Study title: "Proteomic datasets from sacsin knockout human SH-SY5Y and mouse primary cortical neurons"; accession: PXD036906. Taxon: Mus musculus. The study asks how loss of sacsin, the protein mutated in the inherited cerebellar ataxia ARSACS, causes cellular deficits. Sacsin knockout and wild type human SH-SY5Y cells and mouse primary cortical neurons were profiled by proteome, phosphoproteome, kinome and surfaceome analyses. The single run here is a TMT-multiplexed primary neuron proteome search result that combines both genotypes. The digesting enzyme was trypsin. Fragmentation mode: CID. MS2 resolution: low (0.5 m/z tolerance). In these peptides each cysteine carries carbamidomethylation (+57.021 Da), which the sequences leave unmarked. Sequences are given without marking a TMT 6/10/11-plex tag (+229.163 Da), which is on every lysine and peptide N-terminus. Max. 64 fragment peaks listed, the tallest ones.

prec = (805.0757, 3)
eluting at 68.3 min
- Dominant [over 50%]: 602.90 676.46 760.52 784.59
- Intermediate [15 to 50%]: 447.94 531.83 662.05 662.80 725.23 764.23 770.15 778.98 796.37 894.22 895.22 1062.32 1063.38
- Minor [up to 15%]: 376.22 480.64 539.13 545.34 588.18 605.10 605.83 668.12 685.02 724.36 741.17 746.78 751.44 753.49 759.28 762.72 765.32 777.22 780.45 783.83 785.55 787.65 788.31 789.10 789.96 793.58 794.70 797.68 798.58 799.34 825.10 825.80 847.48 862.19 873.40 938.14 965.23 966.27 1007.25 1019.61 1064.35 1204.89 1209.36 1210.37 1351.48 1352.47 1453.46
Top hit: YSFHPVEDFPAPEEYK (confidence 0.99)
Modified residues: only the fixed ones | Elemental formula: C109[13C]8H163N21[15N]2O32 | Calculated mass: 2412.2044 Da | Bond coverage: 11 of 15 | Neutral mass: 2412.205 Da | Order not fixed by the main ion series: Y1-H4, P12-E13
Fragment matches:
  376.22 y1
  480.64 b6(2+)
  531.83 y7(2+)
  539.13 y2
  545.34 b7(2+)
  602.90 b8(2+)
  605.10 y8(2+)
  662.80 y9(2+)
  668.12 y3
  676.46 b9(2+)
  725.23 b10(2+)
  760.52 b11(2+)
  764.23 b4
  765.32 b4 isotope
  777.22 y11(2+)
  825.80 y12(2+)
  873.40 b13(2+)
  894.22 y5
  895.22 y5 isotope
  965.23 y6
  966.27 y6 isotope
  1062.32 y7
  1063.38 y7 isotope
  1209.36 y8
  1351.48 b9
  1453.46 y10